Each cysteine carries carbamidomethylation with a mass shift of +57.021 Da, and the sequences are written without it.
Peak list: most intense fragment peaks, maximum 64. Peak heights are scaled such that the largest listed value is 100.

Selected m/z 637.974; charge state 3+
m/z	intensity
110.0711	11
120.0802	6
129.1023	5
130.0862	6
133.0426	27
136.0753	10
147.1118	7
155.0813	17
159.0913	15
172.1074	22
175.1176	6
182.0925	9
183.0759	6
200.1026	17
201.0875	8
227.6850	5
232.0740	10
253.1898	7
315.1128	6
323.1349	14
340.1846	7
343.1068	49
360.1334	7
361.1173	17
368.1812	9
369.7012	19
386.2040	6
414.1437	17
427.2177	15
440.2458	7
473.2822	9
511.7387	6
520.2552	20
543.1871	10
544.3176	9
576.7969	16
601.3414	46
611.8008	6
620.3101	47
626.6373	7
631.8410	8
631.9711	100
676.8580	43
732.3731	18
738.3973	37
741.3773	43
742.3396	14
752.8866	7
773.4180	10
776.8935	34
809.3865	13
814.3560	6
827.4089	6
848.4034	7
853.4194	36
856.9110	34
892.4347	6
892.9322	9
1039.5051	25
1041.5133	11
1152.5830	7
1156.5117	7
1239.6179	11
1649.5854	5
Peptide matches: {"QACAELSLWDHGALANR": "99%"}
Modified residues: only the fixed ones
Bond coverage: 14 of 16
Protein: Synaptotagmin-like protein 1 (SYTL1, Q8IYJ3)
Residues: 489-505
Neutral mass: 1910.900 Da
Residues the ladder does not order: L14-N16
Labelled peaks:
mz,ion
110.0711,imm H
133.0426,imm C(cam)
159.0913,imm W
172.1074,a2
175.1176,y1
182.0925,b2-H2O
183.0759,b2-NH3
200.1026,b2
201.0875,int. AE
232.0740,int. AC
343.1068,b3-NH3
360.1334,b3
361.1173,int. CAE
369.7012,y7^2
414.1437,b4-NH3
427.2177,y8^2
473.2822,y4
511.7387,y9-NH3^2
520.2552,y9^2
543.1871,b5-NH3
544.3176,y5
576.7969,y10^2
601.3414,y6
611.8008,y11-NH3^2
620.3101,y11^2
631.9711,parent-H2O^3
676.8580,y12^2
732.3731,y13-H2O^2
738.3973,y7
741.3773,y13^2
776.8935,y14^2
848.4034,y15-NH3^2
853.4194,y8
856.9110,y15^2
892.4347,y16^2
892.9322,y16^2 iso1
1039.5051,y9
1152.5830,y10
1156.5117,b10-H2O
1239.6179,y11

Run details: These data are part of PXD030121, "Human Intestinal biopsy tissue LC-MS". Derived from Homo sapiens. The sample: material: colon biopsy tissue; clinical group: severe ulcerative colitis; treatment: none (no infliximab history). For digestion, trypsin was used. The spectra come from Orbitrap Exploris 480, and fragmentation was by HCD.